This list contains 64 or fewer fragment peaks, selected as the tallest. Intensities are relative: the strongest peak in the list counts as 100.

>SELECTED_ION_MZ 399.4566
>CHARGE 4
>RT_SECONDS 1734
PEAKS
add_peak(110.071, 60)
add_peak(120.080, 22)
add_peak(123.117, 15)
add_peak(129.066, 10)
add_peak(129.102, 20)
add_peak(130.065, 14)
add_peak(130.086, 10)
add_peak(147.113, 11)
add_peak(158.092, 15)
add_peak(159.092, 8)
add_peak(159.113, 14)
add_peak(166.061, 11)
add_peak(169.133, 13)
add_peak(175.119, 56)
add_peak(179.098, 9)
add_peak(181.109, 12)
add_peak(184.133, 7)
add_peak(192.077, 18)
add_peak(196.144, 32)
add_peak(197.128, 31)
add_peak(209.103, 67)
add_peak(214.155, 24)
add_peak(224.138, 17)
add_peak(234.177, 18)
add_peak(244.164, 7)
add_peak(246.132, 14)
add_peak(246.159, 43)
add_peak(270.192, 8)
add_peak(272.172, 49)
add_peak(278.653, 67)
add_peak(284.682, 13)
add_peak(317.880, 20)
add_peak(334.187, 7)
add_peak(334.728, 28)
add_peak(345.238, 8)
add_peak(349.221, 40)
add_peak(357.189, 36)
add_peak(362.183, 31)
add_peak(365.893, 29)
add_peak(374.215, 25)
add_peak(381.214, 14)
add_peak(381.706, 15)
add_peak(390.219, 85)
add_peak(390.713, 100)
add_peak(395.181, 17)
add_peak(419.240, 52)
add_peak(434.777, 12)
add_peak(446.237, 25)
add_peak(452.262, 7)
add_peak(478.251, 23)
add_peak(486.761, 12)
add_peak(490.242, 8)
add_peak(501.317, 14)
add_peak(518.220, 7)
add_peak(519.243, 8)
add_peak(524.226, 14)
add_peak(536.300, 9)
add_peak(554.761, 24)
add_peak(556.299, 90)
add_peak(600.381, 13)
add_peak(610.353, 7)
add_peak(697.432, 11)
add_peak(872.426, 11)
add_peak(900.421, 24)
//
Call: AHWEVERAELQAR
Conf.: confident, 99%
Next best: none found
PTMs: none; Elemental formula: C69H107N23O21; Theoretical neutral mass: 1593.8012 Da; Mass error: -2.4 ppm; Matched intensity: 28%; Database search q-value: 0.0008
Annotated peaks:
209.10	b2
110.07	immonium H
175.12	y1
246.16	y2
357.19	y3-NH3
374.22	y3
554.76	b9^2+
478.25	y8-NH3^2+
395.18	b3
158.09	y1-NH3
524.23	b4
181.11	a2
486.76	y8^2+
536.30	y9^2+
179.10	y3-NH3^2+
159.09	immonium W
490.24	b8^2+

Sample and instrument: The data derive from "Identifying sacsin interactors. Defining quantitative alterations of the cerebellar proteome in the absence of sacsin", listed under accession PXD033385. Organisms in this study: Homo sapiens and Mus musculus. Conditions of this sample: strain: C57BL/6; material: cerebellum; genotype: Sacs knockout; extract: whole tissue lysate (8 M urea); method: Orbitrap Exploris 480. Enzyme: trypsin. Ion dissociation was performed by HCD.